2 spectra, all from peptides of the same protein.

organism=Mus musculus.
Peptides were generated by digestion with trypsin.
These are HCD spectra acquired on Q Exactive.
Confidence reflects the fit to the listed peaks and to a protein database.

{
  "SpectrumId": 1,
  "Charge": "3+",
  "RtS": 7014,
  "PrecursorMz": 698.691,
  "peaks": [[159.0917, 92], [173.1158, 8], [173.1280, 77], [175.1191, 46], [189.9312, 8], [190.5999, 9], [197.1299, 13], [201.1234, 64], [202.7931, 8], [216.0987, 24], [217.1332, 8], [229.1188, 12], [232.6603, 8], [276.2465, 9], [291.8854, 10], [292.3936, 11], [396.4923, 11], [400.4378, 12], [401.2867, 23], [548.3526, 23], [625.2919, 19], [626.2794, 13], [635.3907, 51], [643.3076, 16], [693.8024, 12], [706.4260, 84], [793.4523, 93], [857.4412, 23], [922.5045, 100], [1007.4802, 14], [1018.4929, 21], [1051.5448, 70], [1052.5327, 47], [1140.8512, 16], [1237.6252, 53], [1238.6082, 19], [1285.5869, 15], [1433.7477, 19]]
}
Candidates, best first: {"TVSQSSAPVWEESASFLIR": "very strong, 99%"}
Peak labels:
y8 922.5045
y7 793.4523
imm(W) 159.0917
y6 706.4260
a2 173.1280
y9 1051.5448
b2 201.1234
y10 1237.6252
y5 635.3907
y1 175.1191
int SQ 216.0987
y3 401.2867
b9 857.4412
y4 548.3526
y12 1433.7477
b7-H2O 643.3076
int PV 197.1299

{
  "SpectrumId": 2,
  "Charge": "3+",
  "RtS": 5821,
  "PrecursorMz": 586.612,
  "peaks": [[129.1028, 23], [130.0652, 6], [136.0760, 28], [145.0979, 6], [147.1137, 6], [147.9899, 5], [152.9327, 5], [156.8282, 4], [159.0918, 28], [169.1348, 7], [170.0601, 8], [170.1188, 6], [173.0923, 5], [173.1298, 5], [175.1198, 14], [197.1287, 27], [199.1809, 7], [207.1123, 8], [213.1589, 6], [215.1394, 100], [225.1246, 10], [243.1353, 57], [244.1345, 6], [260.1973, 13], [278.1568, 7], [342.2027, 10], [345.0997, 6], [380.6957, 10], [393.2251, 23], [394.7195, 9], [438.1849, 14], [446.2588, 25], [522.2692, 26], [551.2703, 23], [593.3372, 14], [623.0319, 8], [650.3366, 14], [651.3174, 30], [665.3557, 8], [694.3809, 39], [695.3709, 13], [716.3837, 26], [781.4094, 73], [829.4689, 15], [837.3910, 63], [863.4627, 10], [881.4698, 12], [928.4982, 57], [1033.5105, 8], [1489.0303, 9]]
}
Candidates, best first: {"ATYSTNSPVWEEAFR": "very strong, 99%"}
Peak labels:
y6 837.3910
y5 651.3174
imm(Y) 136.0760
imm(W) 159.0918
y4 522.2692
y3 393.2251
y1 175.1198
y8 1033.5105
a2 145.0979
b2 173.0923

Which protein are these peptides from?
Extended synaptotagmin-1 (Esyt1, Q3U7R1).

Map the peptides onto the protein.
ATYSTNSPVWEEAFR (506-520), TVSQSSAPVWEESASFLIR (823-841).

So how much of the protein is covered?
The peptides include 34 of the 1092 residues of the protein (3%).